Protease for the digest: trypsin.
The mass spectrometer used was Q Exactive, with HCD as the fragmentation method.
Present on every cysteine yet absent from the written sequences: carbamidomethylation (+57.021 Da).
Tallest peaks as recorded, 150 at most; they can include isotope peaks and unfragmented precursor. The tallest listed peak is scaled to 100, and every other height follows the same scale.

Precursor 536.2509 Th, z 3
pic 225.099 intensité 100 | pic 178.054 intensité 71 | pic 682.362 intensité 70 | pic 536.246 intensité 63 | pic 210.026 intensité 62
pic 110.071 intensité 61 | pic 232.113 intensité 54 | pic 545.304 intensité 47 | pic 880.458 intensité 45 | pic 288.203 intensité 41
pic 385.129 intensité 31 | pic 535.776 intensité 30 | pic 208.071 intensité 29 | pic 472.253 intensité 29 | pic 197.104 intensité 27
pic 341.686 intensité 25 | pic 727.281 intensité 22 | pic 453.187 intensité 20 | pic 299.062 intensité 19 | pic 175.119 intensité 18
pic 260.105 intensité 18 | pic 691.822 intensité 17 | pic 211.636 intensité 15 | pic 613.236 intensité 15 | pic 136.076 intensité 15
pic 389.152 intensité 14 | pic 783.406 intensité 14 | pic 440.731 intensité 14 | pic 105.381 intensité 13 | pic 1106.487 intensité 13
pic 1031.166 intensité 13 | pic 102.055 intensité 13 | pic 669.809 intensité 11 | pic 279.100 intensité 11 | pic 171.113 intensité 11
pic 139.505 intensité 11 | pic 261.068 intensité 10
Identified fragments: 225.099 = b2, 682.362 = y5, 536.246 = p³⁺, 110.071 = Imm-H, 232.113 = internal-CV-CO, 545.304 = y4, 880.458 = y7, 288.203 = y2, 385.129 = b3, 197.104 = a2, 341.686 = y5²⁺, 727.281 = b6, 175.119 = y1, 260.105 = internal-CV, 691.822 = y11²⁺, 613.236 = b5, 783.406 = y6, 440.731 = y7²⁺, 102.055 = Imm-E
Best candidate: SHCVENPTHQEIR
Probability: 99%
Next best: n/a
Modifications: only the fixed ones | Chemical formula: C65H103N23O23S | Calculated monoisotopic mass: 1605.7318 Da | Bond coverage: 9 of 12 | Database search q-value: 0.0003 | Observed mass: 1605.731 Da | Stretches of unproven order: S1-H2, V4-E5, Q10-E11